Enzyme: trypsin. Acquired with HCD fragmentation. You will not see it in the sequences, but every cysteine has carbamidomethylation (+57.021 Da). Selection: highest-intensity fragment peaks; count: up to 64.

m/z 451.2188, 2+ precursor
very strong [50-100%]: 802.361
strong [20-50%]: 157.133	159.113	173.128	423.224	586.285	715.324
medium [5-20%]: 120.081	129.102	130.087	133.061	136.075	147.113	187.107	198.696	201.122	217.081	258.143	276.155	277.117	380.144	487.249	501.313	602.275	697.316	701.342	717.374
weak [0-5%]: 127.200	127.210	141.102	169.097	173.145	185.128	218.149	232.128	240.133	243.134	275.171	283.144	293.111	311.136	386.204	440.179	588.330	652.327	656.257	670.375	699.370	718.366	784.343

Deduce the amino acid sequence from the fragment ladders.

The precursor m/z of 451.2188 at charge 2+ translates to a neutral mass of 900.423 Da.

y series, read from the C-terminus, starting from water plus a proton (19.018):
y1 147.113: +128.095 = K
y2 276.155: +129.042 = E
y3 423.224: +147.069 = F
y4 586.285: +163.061 = Y
y5 715.324: +129.039 = E
y6 802.361: +87.037 = S
Between the last y ion and the whole peptide (MH+): 99.07 = V

So the match is VSEYFEK, and its mass works out to 900.423 Da.

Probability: 0.99
Peak identities: 802.361: y(6), 586.285: y(4), 159.113: a(2), 423.224: y(3), 715.324: y(5), 276.155: y(2), 380.144: int(SEY), 129.102: y(1)-H2O, 258.143: y(2)-H2O, 187.107: b(2), 120.081: Imm-F, 147.113: y(1), 136.075: Imm-Y, 697.316: y(5)-H2O, 217.081: int(SE), 277.117: int(FE), 130.087: y(1)-NH3, 784.343: y(6)-H2O, 293.111: int(EY), 311.136: int(YF), 169.097: b(2)-H2O, 283.144: int(YF-CO), 440.179: int(EYF)